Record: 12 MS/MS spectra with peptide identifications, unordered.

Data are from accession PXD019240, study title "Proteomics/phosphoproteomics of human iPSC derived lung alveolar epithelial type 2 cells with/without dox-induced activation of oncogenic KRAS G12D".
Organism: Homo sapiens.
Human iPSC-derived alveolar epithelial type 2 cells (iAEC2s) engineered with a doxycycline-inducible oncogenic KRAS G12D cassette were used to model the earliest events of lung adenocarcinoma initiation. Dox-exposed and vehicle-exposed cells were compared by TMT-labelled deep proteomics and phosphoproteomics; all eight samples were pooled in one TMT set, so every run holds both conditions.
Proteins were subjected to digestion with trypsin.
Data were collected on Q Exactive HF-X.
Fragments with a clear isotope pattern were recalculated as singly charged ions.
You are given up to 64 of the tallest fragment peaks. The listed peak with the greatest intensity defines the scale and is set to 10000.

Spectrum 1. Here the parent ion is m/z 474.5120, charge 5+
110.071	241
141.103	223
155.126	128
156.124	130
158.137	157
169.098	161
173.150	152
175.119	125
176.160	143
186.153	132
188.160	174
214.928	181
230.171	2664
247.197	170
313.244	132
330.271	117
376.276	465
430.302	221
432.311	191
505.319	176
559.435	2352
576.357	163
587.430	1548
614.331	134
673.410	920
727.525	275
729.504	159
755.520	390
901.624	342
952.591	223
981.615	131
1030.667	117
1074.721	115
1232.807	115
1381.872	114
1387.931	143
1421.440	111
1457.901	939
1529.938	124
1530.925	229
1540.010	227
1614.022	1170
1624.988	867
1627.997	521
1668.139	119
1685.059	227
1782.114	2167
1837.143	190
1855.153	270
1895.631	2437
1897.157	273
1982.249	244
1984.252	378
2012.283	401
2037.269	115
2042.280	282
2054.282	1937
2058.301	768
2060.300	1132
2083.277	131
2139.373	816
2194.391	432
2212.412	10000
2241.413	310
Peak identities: 376.28 y1; 505.32 y2; 576.36 y3; 673.41 y4; 1030.67 y5; 1387.93 y6; 1614.02 y8; 1685.06 y9; 1782.11 y10; 587.43 b1; 755.52 b3; 981.62 b5; 559.44 a1; 727.53 a3; 230.17 tag ion
Possible sequences:
1) (tmt)-K(tmt)PAPEK(tmt)K(tmt)PAEK(tmt) 0.99
Elemental formula: C95[13C]20H195N20[15N]5O26 | Calculated mass: 2367.5228 Da | Neutral mass: 2367.524 Da | Order not shown by the fragments: P4-E5

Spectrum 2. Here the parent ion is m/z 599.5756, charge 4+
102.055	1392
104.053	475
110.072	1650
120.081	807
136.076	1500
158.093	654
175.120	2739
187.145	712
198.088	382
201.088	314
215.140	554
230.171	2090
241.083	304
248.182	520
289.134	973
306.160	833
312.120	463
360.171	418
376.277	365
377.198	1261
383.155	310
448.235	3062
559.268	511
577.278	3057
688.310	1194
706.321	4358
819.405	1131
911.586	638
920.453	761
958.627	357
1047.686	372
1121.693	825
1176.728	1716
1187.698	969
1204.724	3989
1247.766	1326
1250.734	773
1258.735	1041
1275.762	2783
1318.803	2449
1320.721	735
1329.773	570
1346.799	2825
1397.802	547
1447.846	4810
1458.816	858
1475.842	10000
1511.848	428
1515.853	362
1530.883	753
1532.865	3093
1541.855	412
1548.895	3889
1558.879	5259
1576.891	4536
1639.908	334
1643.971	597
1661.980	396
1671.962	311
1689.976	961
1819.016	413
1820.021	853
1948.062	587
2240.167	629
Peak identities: 175.12 y1; 306.16 y2; 377.20 y3; 448.24 y4; 577.28 y5; 706.32 y6; 819.41 y7; 920.45 y8; 1204.72 b6; 1275.76 b7; 1346.80 b8; 1475.84 b9; 1576.89 b10; 1689.98 b11; 1819.02 b12; 1948.06 b13; 158.09 y1-17; 289.13 y2-17; 360.17 y3-17; 559.27 y5-18; 688.31 y6-18; 911.59 b4-17; 1187.70 b6-17; 1258.74 b7-17; 1329.77 b8-17; 1458.82 b9-17; 1558.88 b10-18; 1671.96 b11-18; 1176.73 a6; 1247.77 a7; 1318.80 a8; 1447.85 a9; 1548.90 a10; 1661.98 a11; 187.15 internal TL-28; 201.09 internal EA; 215.14 internal TL; 102.06 imm. E; 104.05 imm. M; 120.08 imm. F; 230.17 tag ion; 1820.02 b12 iso1
Possible sequences:
1) (tmt)-RQGK(tmt)FEAAETLEEAAMR 0.99
Elemental formula: C97[13C]8H173N27[15N]2O32S | Calculated mass: 2394.2731 Da | Neutral mass: 2394.273 Da | Order not shown by the fragments: R1-E6

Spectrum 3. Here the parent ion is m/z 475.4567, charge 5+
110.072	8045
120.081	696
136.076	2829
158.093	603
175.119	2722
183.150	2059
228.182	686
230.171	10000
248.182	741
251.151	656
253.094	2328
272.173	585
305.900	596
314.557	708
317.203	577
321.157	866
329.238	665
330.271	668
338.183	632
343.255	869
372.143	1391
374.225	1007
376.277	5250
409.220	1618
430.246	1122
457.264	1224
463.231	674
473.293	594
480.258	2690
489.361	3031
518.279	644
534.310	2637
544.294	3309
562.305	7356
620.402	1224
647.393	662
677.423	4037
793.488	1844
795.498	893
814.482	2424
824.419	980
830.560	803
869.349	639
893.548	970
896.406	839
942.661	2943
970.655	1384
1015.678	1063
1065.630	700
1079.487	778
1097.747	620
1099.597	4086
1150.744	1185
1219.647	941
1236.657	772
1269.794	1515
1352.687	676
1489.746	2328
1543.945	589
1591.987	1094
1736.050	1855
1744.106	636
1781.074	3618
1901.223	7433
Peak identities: 376.28 y1; 489.36 y2; 620.40 y3; 677.42 y4; 814.48 y5; 1099.60 y8; 1236.66 y9; 317.20 b1; 374.23 b2; 562.31 b4; 457.26 b3-18; 544.29 b4-18; 534.31 a4; 463.23 internal PLHD; 110.07 imm. H; 230.17 tag ion
Possible sequences:
1) (tmt)-SGTSIPLHDHPGMHGMLK(tmt) 0.99
Elemental formula: C98[13C]8H171N27[15N]2O28S2 | Calculated mass: 2372.2499 Da | Neutral mass: 2372.247 Da | Order not shown by the fragments: T3-S4, I5-D9, P11-M13

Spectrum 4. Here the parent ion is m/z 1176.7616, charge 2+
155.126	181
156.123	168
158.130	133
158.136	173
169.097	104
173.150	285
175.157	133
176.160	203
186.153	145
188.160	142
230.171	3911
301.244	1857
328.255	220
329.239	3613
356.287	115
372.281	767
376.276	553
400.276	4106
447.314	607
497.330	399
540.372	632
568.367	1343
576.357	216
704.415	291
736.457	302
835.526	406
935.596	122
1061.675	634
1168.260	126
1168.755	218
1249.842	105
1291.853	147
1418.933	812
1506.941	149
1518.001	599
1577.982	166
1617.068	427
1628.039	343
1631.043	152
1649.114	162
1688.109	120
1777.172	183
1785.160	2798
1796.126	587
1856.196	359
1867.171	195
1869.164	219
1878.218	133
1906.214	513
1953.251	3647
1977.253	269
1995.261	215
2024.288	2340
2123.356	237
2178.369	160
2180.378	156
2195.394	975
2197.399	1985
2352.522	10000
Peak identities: 376.28 y1; 447.31 y2; 576.36 y3; 704.42 y4; 1061.68 y5; 1418.93 y6; 1518.00 y7; 1617.07 y8; 1688.11 y9; 1785.16 y10; 1856.20 y11; 1953.25 y12; 2024.29 y13; 329.24 b1; 400.28 b2; 497.33 b3; 568.37 b4; 736.46 b6; 835.53 b7; 1291.85 b9; 1649.11 b10; 1777.17 b11; 1906.21 b12; 1977.25 b13; 301.24 a1; 372.28 a2; 540.37 a4; 1878.22 a12; 1168.26 p-17(2+); 2352.52 p; 169.10 internal AP; 230.17 tag ion; 1168.76 p-17(2+) iso1
Possible sequences:
1) (tmt)-VAPAPAVVK(tmt)K(tmt)QEAK(tmt) 0.99
Elemental formula: C97[13C]16H194N22[15N]4O26 | Calculated mass: 2351.5076 Da | Neutral mass: 2351.509 Da | Order not shown by the fragments: none

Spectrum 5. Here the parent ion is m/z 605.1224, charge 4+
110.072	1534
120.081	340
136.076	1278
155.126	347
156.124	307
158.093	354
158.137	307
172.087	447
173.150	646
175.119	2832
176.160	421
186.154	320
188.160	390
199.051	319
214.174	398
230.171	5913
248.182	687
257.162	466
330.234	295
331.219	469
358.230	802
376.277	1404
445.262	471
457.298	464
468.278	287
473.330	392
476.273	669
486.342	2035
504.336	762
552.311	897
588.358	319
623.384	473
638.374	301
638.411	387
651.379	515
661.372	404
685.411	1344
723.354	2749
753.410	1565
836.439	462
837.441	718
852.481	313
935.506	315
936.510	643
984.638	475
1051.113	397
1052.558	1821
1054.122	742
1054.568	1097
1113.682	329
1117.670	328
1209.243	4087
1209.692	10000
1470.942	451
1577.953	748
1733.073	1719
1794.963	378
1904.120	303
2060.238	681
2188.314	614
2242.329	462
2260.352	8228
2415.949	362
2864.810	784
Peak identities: 376.28 y1; 984.64 y5; 1113.68 y6; 1470.94 y7; 1733.07 y9; 2060.24 y12; 358.23 b1; 457.30 b2; 685.41 b4; 330.23 a1; 1209.24 p(2+); 110.07 imm. H; 136.08 imm. Y; 230.17 tag ion
Possible sequences:
1) (tmt)-QVLDYVK(tmt)EGGHK(tmt)K(tmt) 0.99
Elemental formula: C99[13C]16H189N23[15N]4O28 | Calculated mass: 2416.4614 Da | Neutral mass: 2416.460 Da | Order not shown by the fragments: L3-D4, Y5-V6, G9-K12

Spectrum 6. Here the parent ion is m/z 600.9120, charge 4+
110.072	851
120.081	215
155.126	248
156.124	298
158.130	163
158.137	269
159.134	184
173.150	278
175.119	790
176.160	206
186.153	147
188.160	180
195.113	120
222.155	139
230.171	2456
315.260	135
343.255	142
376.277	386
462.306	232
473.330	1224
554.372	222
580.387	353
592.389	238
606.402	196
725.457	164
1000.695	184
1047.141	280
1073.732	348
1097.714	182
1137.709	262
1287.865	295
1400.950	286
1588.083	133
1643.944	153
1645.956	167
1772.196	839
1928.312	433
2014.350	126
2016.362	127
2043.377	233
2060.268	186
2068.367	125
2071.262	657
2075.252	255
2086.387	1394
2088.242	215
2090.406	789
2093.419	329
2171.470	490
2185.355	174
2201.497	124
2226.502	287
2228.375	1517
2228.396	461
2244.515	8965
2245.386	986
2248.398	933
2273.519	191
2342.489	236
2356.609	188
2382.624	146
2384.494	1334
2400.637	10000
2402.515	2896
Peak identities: 376.28 y1; 473.33 y2; 1000.70 y5; 1073.73 b3; 1287.87 b5; 1400.95 b6; 1928.31 b9; 2400.64 p; 230.17 tag ion
Possible sequences:
1) (tmt)-K(tmt)K(tmt)ELTLLGK(tmt)PK(tmt) 0.90
Elemental formula: C98[13C]20H207N20[15N]5O25 | Calculated mass: 2399.6218 Da | Neutral mass: 2399.619 Da | Order not shown by the fragments: K1-E3, L4-T5, L7-K9

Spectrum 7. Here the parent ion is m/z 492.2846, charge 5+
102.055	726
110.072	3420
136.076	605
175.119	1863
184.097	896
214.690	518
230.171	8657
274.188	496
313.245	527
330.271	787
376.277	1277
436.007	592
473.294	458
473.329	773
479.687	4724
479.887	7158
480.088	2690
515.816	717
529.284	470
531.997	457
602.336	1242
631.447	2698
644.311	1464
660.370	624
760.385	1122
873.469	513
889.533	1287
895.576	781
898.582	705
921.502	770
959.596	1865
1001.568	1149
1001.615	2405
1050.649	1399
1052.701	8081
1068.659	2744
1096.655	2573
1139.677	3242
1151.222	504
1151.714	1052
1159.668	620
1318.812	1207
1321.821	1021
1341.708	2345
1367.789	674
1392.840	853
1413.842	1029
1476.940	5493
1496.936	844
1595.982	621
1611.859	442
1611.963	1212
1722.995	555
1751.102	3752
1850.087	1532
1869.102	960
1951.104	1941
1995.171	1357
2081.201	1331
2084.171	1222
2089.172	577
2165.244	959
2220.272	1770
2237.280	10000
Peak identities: 175.12 y1; 1052.70 y4; 1392.84 y7; 2081.20 y11; 529.28 b3-64; 644.31 b4-64; 1001.57 b5-64; 1341.71 b8-64; 102.06 imm. E; 136.08 imm. Y; 230.17 tag ion
Possible sequences:
1) (tmt)-M(ox)SEDK(tmt)PQDYK(tmt)K(tmt)R 0.90
Elemental formula: C96[13C]16H185N23[15N]4O31S | Calculated mass: 2456.3869 Da | Neutral mass: 2456.387 Da | Order not shown by the fragments: S2-K5, P6-D8, Y9-K11

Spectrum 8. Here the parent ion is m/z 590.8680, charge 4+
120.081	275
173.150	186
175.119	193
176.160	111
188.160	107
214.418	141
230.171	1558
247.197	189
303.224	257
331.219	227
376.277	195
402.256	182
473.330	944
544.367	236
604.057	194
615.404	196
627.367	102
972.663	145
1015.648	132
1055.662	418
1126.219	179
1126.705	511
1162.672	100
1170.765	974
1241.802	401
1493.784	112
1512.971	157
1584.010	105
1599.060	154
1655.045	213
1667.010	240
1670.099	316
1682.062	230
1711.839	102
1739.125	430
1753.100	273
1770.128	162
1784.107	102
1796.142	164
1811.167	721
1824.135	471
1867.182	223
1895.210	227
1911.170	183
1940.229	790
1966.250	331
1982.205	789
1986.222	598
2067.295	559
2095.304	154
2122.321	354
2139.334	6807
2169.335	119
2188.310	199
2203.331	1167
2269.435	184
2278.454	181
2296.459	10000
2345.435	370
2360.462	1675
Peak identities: 376.28 y1; 473.33 y2; 544.37 y3; 615.40 y4; 972.66 y5; 1170.77 y7; 1241.80 y8; 1599.06 y9; 1670.10 y10; 331.22 b1; 402.26 b2; 1895.21 y13-64; 1966.25 y14-64; 627.37 b5-64; 1055.66 b7-64; 1126.71 b8-64; 1682.06 b11-64; 1753.10 b12-64; 1824.14 b13-64; 303.22 a1; 2360.46 p; 230.17 tag ion
Possible sequences:
1) (tmt)-TAM(ox)AAAK(tmt)APTK(tmt)AAPK(tmt) 0.90
Elemental formula: C94[13C]16H190N22[15N]4O27S | Calculated mass: 2359.4433 Da | Neutral mass: 2359.443 Da | Order not shown by the fragments: M3-A5, P9-T10

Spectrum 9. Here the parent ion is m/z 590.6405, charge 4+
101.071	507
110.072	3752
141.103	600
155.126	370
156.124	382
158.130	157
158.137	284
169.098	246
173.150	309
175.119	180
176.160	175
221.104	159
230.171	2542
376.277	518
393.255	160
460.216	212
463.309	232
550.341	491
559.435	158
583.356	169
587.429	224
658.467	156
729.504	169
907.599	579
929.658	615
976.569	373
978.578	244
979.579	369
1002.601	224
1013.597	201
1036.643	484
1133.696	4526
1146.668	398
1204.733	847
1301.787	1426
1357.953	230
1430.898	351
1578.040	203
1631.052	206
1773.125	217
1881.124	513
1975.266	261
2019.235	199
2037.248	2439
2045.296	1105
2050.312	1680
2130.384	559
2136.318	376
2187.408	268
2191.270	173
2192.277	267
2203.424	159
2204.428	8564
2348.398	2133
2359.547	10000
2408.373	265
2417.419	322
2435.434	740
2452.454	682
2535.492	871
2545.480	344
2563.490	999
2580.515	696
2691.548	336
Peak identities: 376.28 y1; 929.66 y4; 1357.95 y6; 1631.05 y9; 1773.13 y11; 587.43 b1; 658.47 b2; 729.50 b3; 1002.60 b6; 1430.90 b8; 559.44 a1; 2359.55 p; 230.17 tag ion
Possible sequences:
1) (tmt)-K(tmt)AASGEAK(tmt)PK(tmt)VK(tmt) 0.90
Elemental formula: C93[13C]20H196N21[15N]5O26 | Calculated mass: 2358.5337 Da | Neutral mass: 2358.533 Da | Order not shown by the fragments: S4-E6, A7-K8, P9-V11

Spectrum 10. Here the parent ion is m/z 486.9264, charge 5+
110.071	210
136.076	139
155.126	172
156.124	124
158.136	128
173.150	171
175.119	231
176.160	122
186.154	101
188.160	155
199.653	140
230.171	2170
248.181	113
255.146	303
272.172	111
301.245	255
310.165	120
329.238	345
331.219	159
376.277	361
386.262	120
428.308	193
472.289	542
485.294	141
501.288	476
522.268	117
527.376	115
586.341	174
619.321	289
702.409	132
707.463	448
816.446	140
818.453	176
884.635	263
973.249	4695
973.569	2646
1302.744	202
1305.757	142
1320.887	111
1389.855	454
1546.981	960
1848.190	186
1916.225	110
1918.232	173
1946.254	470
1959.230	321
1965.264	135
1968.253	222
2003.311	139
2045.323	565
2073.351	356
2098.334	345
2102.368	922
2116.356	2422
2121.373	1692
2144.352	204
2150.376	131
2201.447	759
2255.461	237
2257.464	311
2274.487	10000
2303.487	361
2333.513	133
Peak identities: 376.28 y1; 1320.89 y5; 1546.98 y7; 2003.31 y9; 2102.37 y10; 329.24 b1; 428.31 b2; 527.38 b3; 884.64 b4; 301.25 a1; 230.17 tag ion
Possible sequences:
1) (tmt)-VVVK(tmt)PEK(tmt)TEK(tmt)K(tmt) 0.90
Elemental formula: C98[13C]20H205N20[15N]5O27 | Calculated mass: 2429.5959 Da | Neutral mass: 2429.596 Da | Order not shown by the fragments: P5-E6, K7-K10

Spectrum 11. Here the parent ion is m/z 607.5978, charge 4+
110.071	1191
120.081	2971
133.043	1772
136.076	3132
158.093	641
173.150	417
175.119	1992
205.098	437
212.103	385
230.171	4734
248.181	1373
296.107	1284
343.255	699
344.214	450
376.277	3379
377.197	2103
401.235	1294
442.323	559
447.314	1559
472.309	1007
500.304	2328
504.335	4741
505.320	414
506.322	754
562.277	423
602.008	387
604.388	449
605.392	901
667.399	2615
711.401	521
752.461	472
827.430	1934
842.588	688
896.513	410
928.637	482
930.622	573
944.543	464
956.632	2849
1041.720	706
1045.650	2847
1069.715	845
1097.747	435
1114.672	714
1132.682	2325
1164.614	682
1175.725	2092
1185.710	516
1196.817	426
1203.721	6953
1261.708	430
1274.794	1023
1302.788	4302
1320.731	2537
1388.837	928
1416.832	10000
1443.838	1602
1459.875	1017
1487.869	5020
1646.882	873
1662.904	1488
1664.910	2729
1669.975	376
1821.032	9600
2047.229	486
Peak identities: 376.28 y1; 447.31 y2; 504.34 y3; 667.40 y4; 827.43 y5; 343.26 b1; 442.32 b2; 930.62 b4; 1045.65 b5; 1132.68 b6; 1203.72 b7; 1302.79 b8; 1416.83 b9; 1487.87 b10; 1114.67 b6-18; 1185.71 b7-18; 1175.73 a7; 1274.79 a8; 1388.84 a9; 1459.88 a10; 133.04 imm. C(cam); 136.08 imm. Y; 230.17 tag ion
Possible sequences:
1) (tmt)-LVMK(tmt)DSAVNAIC(cam)YGAK(tmt) 0.99
Elemental formula: C99[13C]12H186N23[15N]3O29S2 | Calculated mass: 2426.3634 Da | Neutral mass: 2426.362 Da | Order not shown by the fragments: M3-K4

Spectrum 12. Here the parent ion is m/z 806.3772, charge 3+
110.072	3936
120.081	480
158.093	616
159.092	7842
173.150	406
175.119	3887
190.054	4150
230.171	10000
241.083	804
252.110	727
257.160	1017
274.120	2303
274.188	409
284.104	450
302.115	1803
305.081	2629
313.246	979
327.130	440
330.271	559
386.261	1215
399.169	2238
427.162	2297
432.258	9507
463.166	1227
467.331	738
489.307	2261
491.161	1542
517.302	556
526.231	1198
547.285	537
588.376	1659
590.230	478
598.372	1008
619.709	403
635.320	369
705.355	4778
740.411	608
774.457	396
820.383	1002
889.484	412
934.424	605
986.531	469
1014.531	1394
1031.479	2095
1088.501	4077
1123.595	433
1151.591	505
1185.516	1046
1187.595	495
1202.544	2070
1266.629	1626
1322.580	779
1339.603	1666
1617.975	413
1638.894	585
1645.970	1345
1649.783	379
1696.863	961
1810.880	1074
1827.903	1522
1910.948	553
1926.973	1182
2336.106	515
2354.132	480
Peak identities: 175.12 y1; 274.19 y2; 432.26 y4; 547.29 y5; 705.36 y7; 820.38 y8; 934.42 y9; 1031.48 y10; 1088.50 y11; 1202.54 y12; 1339.60 y13; 1696.86 y14; 1827.90 y15; 1926.97 y16; 190.05 b1; 305.08 b2; 491.16 b3; 590.23 b4; 158.09 y1-17; 257.16 y2-17; 1185.52 y12-17; 1322.58 y13-17; 1810.88 y15-17; 241.08 b2-64; 427.16 b3-64; 526.23 b4-64; 1014.53 b6-64; 1151.59 b7-64; 463.17 a3; 252.11 internal HN; 274.12 internal DW-28; 302.12 internal DW; 327.13 internal PND; 489.31 internal MK(tmt); 588.38 internal VMK(tmt); 740.41 internal MK(tmt)HN; 774.46 internal WVMK(tmt); 110.07 imm. H; 159.09 imm. W; 230.17 tag ion
Possible sequences:
1) (ac)-M(ox)DWVMK(tmt)HNGPNDASDGTVR 0.99
Elemental formula: C98[13C]4H158N29[15N]O34S2 | Calculated mass: 2416.1103 Da | Neutral mass: 2416.110 Da | Order not shown by the fragments: A13-S14, G16-T17